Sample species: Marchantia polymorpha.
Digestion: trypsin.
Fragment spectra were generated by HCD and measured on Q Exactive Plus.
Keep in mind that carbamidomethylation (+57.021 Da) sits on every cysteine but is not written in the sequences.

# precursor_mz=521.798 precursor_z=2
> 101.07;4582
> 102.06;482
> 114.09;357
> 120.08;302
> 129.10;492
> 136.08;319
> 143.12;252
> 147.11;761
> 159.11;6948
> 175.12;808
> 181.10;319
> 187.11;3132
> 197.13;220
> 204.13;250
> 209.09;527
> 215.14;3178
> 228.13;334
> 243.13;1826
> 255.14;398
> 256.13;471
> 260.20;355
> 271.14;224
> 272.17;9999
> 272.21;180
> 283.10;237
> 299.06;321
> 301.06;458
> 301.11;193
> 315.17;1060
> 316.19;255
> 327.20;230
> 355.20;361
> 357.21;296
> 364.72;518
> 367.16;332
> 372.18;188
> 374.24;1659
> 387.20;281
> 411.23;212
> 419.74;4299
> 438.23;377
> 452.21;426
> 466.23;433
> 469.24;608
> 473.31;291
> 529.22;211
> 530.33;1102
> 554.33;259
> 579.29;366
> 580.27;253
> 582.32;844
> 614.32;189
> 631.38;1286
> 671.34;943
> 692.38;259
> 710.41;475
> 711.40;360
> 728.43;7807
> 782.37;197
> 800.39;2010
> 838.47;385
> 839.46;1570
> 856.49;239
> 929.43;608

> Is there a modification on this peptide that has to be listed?
No, there is none to report.

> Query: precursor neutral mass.
1041.581 Da, found by subtracting 1.00728 from the m/z and multiplying the difference by 2.

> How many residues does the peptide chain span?
10 residues.

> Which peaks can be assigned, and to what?
y1 (147.11), y2 (260.20), y3 (374.24), y4 (473.31), y5 (530.33), y6 (631.38), y6²⁺ (316.19), y7 (728.43), y7²⁺ (364.72), y8 (856.49), b2 (187.11), b3 (315.17), y1-H2O (129.10), y3-NH3 (357.21), y7-H2O (710.41), y7-NH3 (711.40), y8-H2O (838.47), y8-NH3 (839.46), y8-H2O²⁺ (419.74), a2 (159.11), int VQ (228.13), int PTG (256.13), int GVN (271.14), int VNI (327.20), int PTGV (355.20), int PTGVN (469.24), int PTGVNI (582.32), immonium Q (101.07)

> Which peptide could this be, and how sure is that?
{"SVQPTGVNIK": 0.99}
Probably mixed in: LEEGNLDPR [z=2] - y1 (175.12), b2 (243.13), y2 (272.17), y3 (387.20), y5 (614.32), y6 (671.34), y7 (800.39), y8 (929.43)